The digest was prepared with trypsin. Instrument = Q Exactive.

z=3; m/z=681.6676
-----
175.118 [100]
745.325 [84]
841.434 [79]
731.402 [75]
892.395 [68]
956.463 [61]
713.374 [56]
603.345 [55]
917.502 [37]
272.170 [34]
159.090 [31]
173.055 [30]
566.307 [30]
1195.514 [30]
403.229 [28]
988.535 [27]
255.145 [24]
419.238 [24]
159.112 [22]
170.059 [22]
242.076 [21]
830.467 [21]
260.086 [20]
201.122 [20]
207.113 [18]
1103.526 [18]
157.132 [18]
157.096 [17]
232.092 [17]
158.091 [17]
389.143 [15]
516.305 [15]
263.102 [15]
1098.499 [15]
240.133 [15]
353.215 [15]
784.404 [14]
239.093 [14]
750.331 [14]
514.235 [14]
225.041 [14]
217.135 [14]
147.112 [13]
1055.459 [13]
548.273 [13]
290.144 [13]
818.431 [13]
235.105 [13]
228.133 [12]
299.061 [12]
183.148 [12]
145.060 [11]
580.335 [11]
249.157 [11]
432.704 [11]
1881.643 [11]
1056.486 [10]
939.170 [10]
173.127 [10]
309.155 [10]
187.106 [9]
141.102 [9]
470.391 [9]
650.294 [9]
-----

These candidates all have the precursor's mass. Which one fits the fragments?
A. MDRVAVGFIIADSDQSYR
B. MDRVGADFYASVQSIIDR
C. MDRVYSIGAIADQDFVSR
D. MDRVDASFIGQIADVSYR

Option: B; peptide: MDRVGADFYASVQSIIDR.

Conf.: 99%
What each peak is:
| m/z | ion |
|---|---|
| 175.12 | y1 |
| 290.14 | y2 |
| 403.23 | y3 |
| 516.31 | y4 |
| 603.35 | y5 |
| 731.40 | y6 |
| 830.47 | y7 |
| 917.50 | y8 |
| 988.54 | y9 |
| 745.33 | b7 |
| 892.40 | b8 |
| 1055.46 | b9 |
| 158.09 | y1-NH3 |
| 1195.51 | b11-H2O |
| 157.10 | int. VG |
| 159.11 | int. SV-CO |
| 173.13 | int. SI-CO |
| 187.11 | int. SV |
| 201.12 | int. SI |
| 207.11 | int. YA-CO |
| 228.13 | int. VQ |
| 235.11 | int. YA |
| 263.10 | int. DF |